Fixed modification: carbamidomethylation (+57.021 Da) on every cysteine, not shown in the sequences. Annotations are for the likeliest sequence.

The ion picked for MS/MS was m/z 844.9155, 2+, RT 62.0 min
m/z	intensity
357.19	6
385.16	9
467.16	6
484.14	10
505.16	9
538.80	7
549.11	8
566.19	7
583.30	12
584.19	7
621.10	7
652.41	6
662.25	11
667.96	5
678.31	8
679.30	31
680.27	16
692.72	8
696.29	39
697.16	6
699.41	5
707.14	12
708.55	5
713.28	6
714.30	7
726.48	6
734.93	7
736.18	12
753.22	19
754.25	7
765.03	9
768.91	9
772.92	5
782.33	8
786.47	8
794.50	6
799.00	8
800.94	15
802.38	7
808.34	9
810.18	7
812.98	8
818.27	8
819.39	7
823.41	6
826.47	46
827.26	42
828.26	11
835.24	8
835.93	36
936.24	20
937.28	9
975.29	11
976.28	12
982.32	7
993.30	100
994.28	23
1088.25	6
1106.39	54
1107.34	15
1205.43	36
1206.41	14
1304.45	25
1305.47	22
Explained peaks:
a4: 357.19
b4: 385.16
b5-NH3: 467.16
b5: 484.14
y5: 505.16
b6-NH3: 566.19
b6: 583.30
b7-H2O: 678.31
b7-NH3: 679.30
b7-NH3 M+1: 680.27
b7: 696.29
b7 M+1: 697.16
y6: 707.14
b8-NH3: 736.18
b8: 753.22
b8 M+1: 754.25
y7-NH3: 818.27
y7: 835.24
precursor-H2O²⁺: 835.93
y8: 936.24
y8 M+1: 937.28
y9-H2O: 975.29
y9-NH3: 976.28
b10: 982.32
y9: 993.30
y9 M+1: 994.28
y10: 1106.39
y10 M+1: 1107.34
y11: 1205.43
y11 M+1: 1206.41
y12: 1304.45
y12 M+1: 1305.47
Interpretation: GNNVVVLGTQW[+15.9949]GDEGK - very likely
Modifications: oxidation on W11 | Molecular formula: C72H113N21O26 | Monoisotopic mass: 1687.8166 Da | Bonds covered: 8 of 15 | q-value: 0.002 | From protein: Adenylosuccinate synthetase (purA, P0A7D6) | Protein's organism: Escherichia coli | Order not shown by the fragments: G1-V4, G12-K16

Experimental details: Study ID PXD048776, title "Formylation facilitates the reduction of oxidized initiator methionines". Species: Escherichia coli. Recorded for this sample: method: C18 nanoLC, Orbitrap Fusion Lumos, positive mode, DDA CID. Digestion protease: trypsin. Fragmentation: CID. Fragments were measured at unit resolution, so match them within 0.5 m/z.